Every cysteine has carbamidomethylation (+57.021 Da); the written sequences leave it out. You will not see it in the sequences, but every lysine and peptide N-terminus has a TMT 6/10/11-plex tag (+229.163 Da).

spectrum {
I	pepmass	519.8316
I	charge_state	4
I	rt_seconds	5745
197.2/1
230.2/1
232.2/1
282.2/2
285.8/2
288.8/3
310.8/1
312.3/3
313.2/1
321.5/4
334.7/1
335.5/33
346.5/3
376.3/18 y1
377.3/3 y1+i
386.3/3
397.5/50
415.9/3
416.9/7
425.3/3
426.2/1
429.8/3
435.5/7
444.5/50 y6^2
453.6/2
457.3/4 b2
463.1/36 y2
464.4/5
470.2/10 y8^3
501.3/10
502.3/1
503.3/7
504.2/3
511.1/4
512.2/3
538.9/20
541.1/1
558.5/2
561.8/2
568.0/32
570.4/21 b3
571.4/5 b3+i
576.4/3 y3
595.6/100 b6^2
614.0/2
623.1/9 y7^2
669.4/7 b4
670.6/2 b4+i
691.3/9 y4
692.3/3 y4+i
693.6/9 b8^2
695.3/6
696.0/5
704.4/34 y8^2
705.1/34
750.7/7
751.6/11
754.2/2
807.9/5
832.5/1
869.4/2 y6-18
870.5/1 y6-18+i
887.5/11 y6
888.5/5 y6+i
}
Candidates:
#1 VQIVYKPVDLSK (prob. 99%)
Backbone bonds with an ion: 9 of 11
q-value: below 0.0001
Source protein: Microtubule-associated protein tau (Mapt, P10637)
Position in protein: 598-609
Taxon: Mus musculus
Observed mass: 2075.297 Da
Residues the ladder does not order: V1-Q2, P7-V8

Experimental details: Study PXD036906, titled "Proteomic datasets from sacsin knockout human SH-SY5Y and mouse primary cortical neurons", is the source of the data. Sample source (organism): Mus musculus. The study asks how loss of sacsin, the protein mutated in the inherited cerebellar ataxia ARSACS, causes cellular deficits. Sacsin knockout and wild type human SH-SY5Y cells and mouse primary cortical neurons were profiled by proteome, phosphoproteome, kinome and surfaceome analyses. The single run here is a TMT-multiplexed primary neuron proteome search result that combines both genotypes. Proteins were proteolysed with trypsin. Precursor fragmentation: CID. Fragments were measured at unit resolution, so match them within 0.5 m/z.